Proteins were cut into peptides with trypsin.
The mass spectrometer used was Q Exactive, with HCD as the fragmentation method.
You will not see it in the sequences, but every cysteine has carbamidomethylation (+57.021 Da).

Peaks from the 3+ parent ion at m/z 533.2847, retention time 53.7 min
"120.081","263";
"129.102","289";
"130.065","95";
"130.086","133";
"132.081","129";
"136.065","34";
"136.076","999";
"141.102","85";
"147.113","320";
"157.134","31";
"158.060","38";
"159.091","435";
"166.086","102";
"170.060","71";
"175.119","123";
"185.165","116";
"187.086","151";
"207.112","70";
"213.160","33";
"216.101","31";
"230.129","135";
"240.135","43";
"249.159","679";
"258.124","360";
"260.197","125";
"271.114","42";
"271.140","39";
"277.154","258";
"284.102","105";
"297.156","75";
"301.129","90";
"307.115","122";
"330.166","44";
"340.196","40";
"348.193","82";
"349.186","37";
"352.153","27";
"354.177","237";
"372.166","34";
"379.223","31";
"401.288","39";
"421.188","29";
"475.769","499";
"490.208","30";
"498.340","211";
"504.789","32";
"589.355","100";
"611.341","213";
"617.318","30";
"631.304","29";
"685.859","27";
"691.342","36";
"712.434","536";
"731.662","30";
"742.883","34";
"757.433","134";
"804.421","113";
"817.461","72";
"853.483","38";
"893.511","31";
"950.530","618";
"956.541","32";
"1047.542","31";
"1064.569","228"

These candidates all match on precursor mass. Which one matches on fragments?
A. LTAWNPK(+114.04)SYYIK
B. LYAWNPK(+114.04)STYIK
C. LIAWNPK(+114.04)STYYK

Candidate B. Matched b and y ions: 3 for A, 10 for B and 2 for C.

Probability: 99%
Explained peaks:
| m/z | ion |
|---|---|
| 129.102 | y1-H2O |
| 130.086 | y1-NH3 |
| 136.076 | Y immonium |
| 147.113 | y1 |
| 159.091 | W immonium |
| 230.129 | internal AW-CO |
| 249.159 | a2 |
| 258.124 | internal AW |
| 260.197 | y2 |
| 277.154 | b2 |
| 301.129 | internal WN |
| 340.196 | internal PK(+114.04) |
| 348.193 | b3 |
| 352.153 | internal STY |
| 372.166 | internal AWN |
| 421.188 | internal YAW |
| 475.769 | y7++ |
| 611.341 | y5 |
| 617.318 | y9-NH3++ |
| 691.342 | internal PK(+114.04)STY |
| 742.883 | y11++ |
| 804.421 | internal PK(+114.04)STYI |
| 853.483 | y6 |
| 950.530 | y7 |
| 1047.542 | y8-NH3 |
| 1064.569 | y8 |